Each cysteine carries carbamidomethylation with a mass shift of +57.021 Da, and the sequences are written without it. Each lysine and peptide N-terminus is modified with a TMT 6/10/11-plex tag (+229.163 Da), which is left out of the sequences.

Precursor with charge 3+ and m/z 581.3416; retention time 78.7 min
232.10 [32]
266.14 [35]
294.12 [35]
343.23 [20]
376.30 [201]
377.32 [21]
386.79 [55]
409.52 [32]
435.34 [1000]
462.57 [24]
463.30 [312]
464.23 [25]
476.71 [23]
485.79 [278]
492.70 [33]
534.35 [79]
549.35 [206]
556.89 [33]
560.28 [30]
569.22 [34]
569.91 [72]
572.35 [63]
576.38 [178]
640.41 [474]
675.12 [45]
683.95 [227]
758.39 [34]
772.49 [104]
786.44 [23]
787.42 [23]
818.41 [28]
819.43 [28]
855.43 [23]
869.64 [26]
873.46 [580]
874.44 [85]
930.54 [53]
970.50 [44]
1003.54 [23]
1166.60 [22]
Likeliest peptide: ITANEDPPVISK, secure, 99%
Error: +0.1 ppm
Intensity explained: 83%
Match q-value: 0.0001
Source protein: Centrosome-associated protein 350 (CEP350, Q5VT06)
Location: 576-587
Taxon: Homo sapiens
Residues the ladder does not order: T2-E5
Annotated peaks:
232.10 [32] y2++
266.14 [35] unknown
294.12 [35] unknown
343.23 [20] b1
376.30 [201] y1
377.32 [21] y1 isotope
386.79 [55] y5++
409.52 [32] unknown
435.34 [1000] y6++
462.57 [24] unknown
463.30 [312] y2
464.23 [25] y2 isotope
476.71 [23] b7-H2O++
485.79 [278] b7++
492.70 [33] y7++
534.35 [79] b8++
549.35 [206] unknown
556.89 [33] unknown
560.28 [30] unknown
569.22 [34] unknown
569.91 [72] unknown
572.35 [63] unknown
576.38 [178] y3
640.41 [474] b10++
675.12 [45] unknown
683.95 [227] b11++
758.39 [34] b5
772.49 [104] y5
786.44 [23] unknown
787.42 [23] unknown
818.41 [28] unknown
819.43 [28] unknown
855.43 [23] b6-H2O
869.64 [26] y6
873.46 [580] b6
874.44 [85] b6 isotope
930.54 [53] unknown
970.50 [44] b7
1003.54 [23] unknown
1166.60 [22] b9

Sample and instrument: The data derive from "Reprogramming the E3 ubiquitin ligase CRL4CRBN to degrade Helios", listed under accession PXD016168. The sample derives from Homo sapiens. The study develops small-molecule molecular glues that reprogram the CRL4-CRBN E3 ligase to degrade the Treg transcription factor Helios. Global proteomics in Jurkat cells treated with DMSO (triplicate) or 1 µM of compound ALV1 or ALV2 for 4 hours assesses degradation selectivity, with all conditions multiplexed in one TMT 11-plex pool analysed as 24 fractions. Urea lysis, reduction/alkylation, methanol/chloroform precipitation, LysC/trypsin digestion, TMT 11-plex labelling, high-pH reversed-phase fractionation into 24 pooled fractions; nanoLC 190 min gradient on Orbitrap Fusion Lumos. Sample details: run type: fraction series; strain: Jurkat; material: cells; health: T-cell acute lymphoblastic leukemia cell line; time: 4 hours; tmt channels: vehicle (DMSO) x3, ALV1 1 µM, ALV2 1 µM; fraction: 6. Proteins were proteolysed with trypsin. Tandem mass spectra were obtained on Orbitrap Fusion Lumos by means of CID fragmentation. Low-resolution MS/MS; allow 0.5 m/z on fragment masses.